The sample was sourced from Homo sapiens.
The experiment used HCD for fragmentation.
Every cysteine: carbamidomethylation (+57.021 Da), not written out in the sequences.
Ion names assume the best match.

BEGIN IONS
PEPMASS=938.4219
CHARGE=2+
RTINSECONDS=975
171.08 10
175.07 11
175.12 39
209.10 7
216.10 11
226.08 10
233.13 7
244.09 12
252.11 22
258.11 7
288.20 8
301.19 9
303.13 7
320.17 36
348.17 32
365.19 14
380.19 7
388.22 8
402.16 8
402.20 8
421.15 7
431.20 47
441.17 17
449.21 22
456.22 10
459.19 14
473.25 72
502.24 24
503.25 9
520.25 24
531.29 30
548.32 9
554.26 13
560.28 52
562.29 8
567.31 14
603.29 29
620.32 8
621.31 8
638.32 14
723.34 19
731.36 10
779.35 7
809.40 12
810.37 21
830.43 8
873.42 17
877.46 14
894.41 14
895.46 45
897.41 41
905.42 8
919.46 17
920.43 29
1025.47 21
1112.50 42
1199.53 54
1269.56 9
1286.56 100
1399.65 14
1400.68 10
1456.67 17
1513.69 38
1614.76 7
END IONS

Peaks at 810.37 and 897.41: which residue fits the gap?
Observed 87.04, residue mass 87.03, matched to serine (S).

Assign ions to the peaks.
175.12 y1, 473.25 y4, 560.28 y5, 723.34 y6, 810.37 y7, 897.41 y8, 1025.47 y9, 1112.50 y10, 1199.53 y11, 1286.56 y12, 1399.65 y13, 1456.67 y14, 1513.69 y15, 175.07 b2, 456.22 y4-NH3, 244.09 b3-H2O, 402.16 b5-H2O, 459.19 b6-H2O, 216.10 internal SQ, 303.13 internal SSQ

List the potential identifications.
1) SSSTGGLSSSQSSYSPSNR [very strong]

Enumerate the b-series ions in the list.
b2.

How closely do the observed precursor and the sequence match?
Theoretical m/z = 938.4194, thus error = +2.7 ppm.

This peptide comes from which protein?
E3 ubiquitin-protein ligase KCMF1 (KCMF1, Q9P0J7), residues 175 to 193.

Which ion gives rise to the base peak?
At m/z 1286.56 the ion is y12, which denotes the last 12 residues (SSSQSSYSPSNR), charge 1+.